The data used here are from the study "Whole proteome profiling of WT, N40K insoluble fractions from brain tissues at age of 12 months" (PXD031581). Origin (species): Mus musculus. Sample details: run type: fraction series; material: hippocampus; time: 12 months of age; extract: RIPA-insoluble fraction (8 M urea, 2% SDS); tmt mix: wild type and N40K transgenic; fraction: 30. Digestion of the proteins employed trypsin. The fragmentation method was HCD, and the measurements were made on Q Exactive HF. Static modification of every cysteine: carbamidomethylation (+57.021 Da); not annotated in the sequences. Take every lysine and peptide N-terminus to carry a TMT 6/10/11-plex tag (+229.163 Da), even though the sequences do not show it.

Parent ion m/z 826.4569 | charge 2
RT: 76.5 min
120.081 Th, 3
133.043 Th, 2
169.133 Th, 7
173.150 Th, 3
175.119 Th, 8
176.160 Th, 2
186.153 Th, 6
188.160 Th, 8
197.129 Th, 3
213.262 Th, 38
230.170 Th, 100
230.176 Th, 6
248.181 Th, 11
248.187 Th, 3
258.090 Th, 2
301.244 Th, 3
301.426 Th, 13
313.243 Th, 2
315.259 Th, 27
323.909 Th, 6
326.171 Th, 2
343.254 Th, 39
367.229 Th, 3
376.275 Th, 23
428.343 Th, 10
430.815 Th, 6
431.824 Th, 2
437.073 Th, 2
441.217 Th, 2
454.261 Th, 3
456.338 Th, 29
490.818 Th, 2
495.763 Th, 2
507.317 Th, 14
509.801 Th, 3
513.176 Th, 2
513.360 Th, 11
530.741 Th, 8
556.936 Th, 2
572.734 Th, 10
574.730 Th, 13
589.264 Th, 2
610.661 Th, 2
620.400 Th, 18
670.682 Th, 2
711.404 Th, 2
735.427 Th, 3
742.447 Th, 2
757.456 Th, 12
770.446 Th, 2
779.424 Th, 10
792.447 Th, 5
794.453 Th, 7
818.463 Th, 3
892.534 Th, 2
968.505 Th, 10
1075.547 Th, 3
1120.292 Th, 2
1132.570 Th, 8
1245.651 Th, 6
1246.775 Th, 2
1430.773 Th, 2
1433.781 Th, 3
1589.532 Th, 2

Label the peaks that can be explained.
376.275 is y1 +K | 507.317 is y2 +M | 620.400 is y3 +I | 735.427 is y4 +D | 343.254 is b1 +L | 456.338 is b2 +L | 513.360 is b3 +G | 770.446 is b5 +PC | 818.463 is y5-CH4SO | 1075.547 is y7-CH4SO | 1132.570 is y8-CH4SO | 1245.651 is y9-CH4SO | 968.505 is b7-CH4SO | 315.259 is a1 | 428.343 is a2 | 742.447 is a5 | 794.453 is precursor-CH4SO^2 | 133.043 is imm. C(cam) | 230.170 is whole tag

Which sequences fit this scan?
LLGPCM[Oxidation]DIMK
Confidence in the match: 99%

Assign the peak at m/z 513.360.
The signal at m/z 513.360 corresponds to b3, namely the first 3 residues (LLG), charge 1+.